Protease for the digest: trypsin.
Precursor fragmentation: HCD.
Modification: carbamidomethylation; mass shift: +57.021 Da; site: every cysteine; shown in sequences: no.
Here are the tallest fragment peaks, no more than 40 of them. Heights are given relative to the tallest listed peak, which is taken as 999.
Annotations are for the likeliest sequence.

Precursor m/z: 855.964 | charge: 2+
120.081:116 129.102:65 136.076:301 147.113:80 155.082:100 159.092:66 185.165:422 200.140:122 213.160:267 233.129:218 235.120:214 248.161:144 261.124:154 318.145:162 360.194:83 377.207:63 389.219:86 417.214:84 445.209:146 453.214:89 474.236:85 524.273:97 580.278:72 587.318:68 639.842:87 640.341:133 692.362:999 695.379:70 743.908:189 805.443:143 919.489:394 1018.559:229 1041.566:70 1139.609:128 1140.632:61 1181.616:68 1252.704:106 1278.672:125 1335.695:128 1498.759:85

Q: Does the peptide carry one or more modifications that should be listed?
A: No, there is none to report.

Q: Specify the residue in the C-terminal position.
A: Lysine, symbol K.

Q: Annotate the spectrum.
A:
ion	m/z
y_6	692.362
a_2	185.165
y_8	919.489
imm Y	136.076
b_2	213.160
y_9	1018.559
internal PY-CO	233.129
internal YGP	318.145
internal PY	261.124
internal PAFE	445.209
y_2	248.161
y_7	805.443
y_11^2 M+1	640.341
y_12	1335.695
y_11	1278.672
imm F	120.081
internal GP	155.082
y_4	524.273
y_11^2	639.842
y_13	1498.759
internal PYVN	474.236
internal GPYV	417.214
internal PYV	360.194
y_1	147.113
y_10	1181.616
internal PYVNI	587.318
y_1-H2O	129.102
y_3	377.207

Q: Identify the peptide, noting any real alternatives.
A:
1) VIYGPYVNIPAFETK, very strong, 99%

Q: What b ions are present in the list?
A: b2.

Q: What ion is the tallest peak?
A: At m/z 692.362: y_6, corresponding to the last 6 residues (PAFETK), charge 1+.

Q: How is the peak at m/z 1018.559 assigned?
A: What appears at m/z 1018.559 is y_9, namely the last 9 residues (VNIPAFETK), charge 1+.